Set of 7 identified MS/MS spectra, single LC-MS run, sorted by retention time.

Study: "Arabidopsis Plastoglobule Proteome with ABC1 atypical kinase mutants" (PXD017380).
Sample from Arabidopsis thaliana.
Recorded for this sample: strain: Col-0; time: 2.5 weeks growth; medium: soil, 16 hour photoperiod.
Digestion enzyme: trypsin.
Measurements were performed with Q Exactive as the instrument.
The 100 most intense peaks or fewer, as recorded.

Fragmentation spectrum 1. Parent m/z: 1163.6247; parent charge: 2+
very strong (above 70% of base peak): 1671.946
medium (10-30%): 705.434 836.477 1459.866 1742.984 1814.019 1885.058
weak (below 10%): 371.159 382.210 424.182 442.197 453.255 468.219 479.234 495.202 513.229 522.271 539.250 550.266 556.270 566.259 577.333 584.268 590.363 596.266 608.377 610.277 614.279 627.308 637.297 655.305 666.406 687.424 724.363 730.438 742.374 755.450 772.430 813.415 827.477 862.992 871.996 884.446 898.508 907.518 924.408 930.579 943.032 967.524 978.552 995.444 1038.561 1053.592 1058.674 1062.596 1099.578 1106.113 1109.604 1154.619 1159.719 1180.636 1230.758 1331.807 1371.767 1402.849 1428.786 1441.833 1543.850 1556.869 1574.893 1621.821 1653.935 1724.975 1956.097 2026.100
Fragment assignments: 1671.946 y17 | 1742.984 y18 | 1814.019 y19 | 836.477 y17²⁺ | 1459.866 y15 | 1885.058 y20 | 705.434 y7 | 930.579 y9 | 871.996 y18²⁺ | 1062.596 y23²⁺ | 584.268 b7 | 655.305 b8 | 1331.807 y13 | 1154.619 p-H2O²⁺ | 1653.935 y17-H2O | 1621.821 b18 | 1106.113 y24²⁺ | 513.229 b6 | 907.518 y19²⁺ | 1574.893 y16 | 943.032 y20²⁺ | 1159.719 y11 | 1230.758 y12 | 442.197 b5 | 1956.097 y21 | 978.552 y21²⁺ | 1058.674 y10 | 608.377 y6 | 566.259 b7-H2O | 730.438 y15²⁺ | 1724.975 y18-H2O | 637.297 b8-H2O | 1402.849 y14 | 371.159 b4 | 382.210 internal-PAAAA | 424.182 b5-H2O | 827.477 y17-H2O²⁺ | 862.992 y18-H2O²⁺ | 556.270 a7 | 627.308 a8 | 1053.592 y23-H2O²⁺ | 995.444 b12 | 666.406 y13²⁺ | 898.508 y19-H2O²⁺ | 924.408 b11
Potential peptides:
* DSPAAAAAPDGATATKPKPPPIGPK | near certain, 99%
Mods: none
Neutral mass: 2325.235 Da

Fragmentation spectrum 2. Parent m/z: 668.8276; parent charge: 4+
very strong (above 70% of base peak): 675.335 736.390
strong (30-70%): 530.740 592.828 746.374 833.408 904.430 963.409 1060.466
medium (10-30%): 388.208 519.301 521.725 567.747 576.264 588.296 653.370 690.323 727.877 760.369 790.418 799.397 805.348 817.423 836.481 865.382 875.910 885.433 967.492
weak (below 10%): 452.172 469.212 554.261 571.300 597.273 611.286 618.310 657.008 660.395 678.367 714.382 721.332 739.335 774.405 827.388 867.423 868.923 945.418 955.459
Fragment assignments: 675.335 y7 | 833.408 y9 | 746.374 y8 | 904.430 y10 | 588.296 y6 | 875.910 b20-H2O²⁺ | 865.382 b10-H2O | 967.492 y22²⁺ | 955.459 b22-NH3²⁺ | 721.332 b8-H2O | 469.212 b5 | 452.172 b5-NH3 | 597.273 b6 | 739.335 b8 | 554.261 internal-PGEQAA
Potential peptides:
* QGPGEQAAGSASEAKVAGATASASAESGPK | very likely, 90%
Mods: none
Neutral mass: 2671.281 Da

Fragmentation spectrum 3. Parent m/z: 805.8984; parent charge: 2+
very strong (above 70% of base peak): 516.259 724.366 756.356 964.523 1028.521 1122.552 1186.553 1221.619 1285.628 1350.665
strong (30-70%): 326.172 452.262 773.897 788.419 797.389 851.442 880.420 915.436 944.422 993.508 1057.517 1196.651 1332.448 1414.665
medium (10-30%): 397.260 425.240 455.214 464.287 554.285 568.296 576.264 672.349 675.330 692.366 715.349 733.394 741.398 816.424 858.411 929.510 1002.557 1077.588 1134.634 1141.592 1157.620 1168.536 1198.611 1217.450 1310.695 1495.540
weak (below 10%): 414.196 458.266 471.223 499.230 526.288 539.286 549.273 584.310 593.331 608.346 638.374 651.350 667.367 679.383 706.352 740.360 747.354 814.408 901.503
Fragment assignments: 756.356 y13²⁺ | 1122.552 y10-CH4SO | 1186.553 y10 | 1285.628 y11 | 1221.619 y11-CH4SO | 724.366 y13-CH4SO²⁺ | 1350.665 y12-CH4SO | 1057.517 y9 | 326.172 b3 | 797.389 y7 | 993.508 y9-CH4SO | 1414.665 y12 | 773.897 p-CH4SO²⁺ | 944.422 y8 | 455.214 internal-PEVE | 733.394 y7-CH4SO | 568.296 internal-PEVEL | 554.285 b5 | 425.240 b4 | 464.287 y4 | 1168.536 y10-H2O | 814.408 b7 | 667.367 b6 | 747.354 y13-H2O²⁺ | 526.288 a5 | 593.331 y5 | 740.360 y6
Potential peptides:
* VPEVELM(+15.99)GM(+15.99)EGFIK | near certain, 99%
Mods: oxidation on M7 and oxidation on M9
Neutral mass: 1609.782 Da
Likely co-fragmented peptide: GLDQGILGGEGVPPM(+15.99)R [z=2] - 471.223 b5 | 516.259 y4 | 584.310 b6 | 672.349 y6 | 915.436 y9 | 1028.521 y10

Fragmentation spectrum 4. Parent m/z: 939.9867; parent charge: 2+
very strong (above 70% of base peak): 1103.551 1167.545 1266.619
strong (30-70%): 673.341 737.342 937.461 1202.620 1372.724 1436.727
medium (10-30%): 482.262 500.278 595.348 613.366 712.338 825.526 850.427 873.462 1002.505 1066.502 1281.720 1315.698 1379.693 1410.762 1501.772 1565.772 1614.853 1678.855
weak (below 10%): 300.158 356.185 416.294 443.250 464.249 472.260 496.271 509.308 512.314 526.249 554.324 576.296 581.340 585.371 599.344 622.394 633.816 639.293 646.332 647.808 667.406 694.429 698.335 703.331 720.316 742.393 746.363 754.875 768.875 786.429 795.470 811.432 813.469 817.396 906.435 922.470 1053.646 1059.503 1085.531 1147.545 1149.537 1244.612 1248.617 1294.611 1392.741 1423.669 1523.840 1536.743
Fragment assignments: 1167.545 y10 | 1103.551 y10-CH4SO | 1266.619 y11 | 737.342 y6 | 1202.620 y11-CH4SO | 1436.727 y13 | 1372.724 y13-CH4SO | 937.461 y8 | 673.341 y6-CH4SO | 1410.762 b14 | 1066.502 y9 | 1501.772 y14-CH4SO | 1565.772 y14 | 873.462 y8-CH4SO | 482.262 b5-H2O | 1002.505 y9-CH4SO | 500.278 b5 | 595.348 b6-H2O | 850.427 y7 | 613.366 b6 | 1379.693 y12 | 1315.698 y12-CH4SO | 1678.855 y15 | 1614.853 y15-CH4SO | 300.158 internal-IEG | 786.429 y7-CH4SO | 1149.537 y10-H2O | 1392.741 b14-H2O | 720.316 y6-NH3 | 694.429 b7-H2O | 1248.617 y11-H2O | 443.250 b4 | 795.470 b8-H2O | 526.249 y4 | 633.816 y11²⁺ | 576.296 y5-CH4SO | 813.469 b8
Potential peptides:
* TVIEGLVTESLPNGM(+15.99)FR | near certain, 99%
Mods: oxidation on M15
Neutral mass: 1877.959 Da

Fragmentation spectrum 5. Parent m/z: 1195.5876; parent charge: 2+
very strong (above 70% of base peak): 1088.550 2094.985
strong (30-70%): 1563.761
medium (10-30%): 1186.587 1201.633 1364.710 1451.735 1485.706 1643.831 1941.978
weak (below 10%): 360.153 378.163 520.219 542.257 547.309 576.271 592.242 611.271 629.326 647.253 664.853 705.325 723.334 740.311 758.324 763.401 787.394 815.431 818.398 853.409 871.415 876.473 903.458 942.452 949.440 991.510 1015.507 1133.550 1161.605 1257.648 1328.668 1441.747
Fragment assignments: 1186.587 p-H2O²⁺ | 1643.831 b15 | 1441.747 b13 | 1133.550 y10 | 1257.648 b11 | 1328.668 b12 | 1015.507 b9 | 818.398 y7 | 520.219 y4 | 949.440 y8 | 815.431 b7 | 629.326 b11²⁺
Potential peptides:
* RLESLSEAELEALMAQVDEEK | very likely, 90%
Mods: none
Neutral mass: 2389.161 Da

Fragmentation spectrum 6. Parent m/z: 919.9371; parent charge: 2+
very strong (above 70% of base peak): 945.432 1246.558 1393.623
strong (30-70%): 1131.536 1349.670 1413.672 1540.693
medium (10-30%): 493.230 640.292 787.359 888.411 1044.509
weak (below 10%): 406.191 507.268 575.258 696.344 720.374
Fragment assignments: 1393.623 y13 | 945.432 y9 | 1246.558 y12 | 1540.693 y14 | 1131.536 y11 | 1044.509 y10 | 640.292 y6 | 493.230 y5 | 888.411 y8 | 787.359 y7 | 406.191 y4
Potential peptides:
* IGQFFDSVGTFFSGSDK | near certain, 99%
Mods: none
Neutral mass: 1837.860 Da

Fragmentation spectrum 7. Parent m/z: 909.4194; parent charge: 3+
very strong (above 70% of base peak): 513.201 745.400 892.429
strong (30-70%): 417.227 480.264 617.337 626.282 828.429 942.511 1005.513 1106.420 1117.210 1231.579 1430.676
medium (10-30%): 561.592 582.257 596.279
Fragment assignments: 892.429 y7 | 513.201 b5 | 745.400 y6 | 617.337 y5 | 1005.513 y8 | 417.227 y3 | 626.282 b6
Potential peptides:
* DDPNAISQAEAAYDM(+15.99)LLM(+15.99)QSLNQR | very likely, 90%
Mods: oxidation on M15 and oxidation on M18
Neutral mass: 2725.236 Da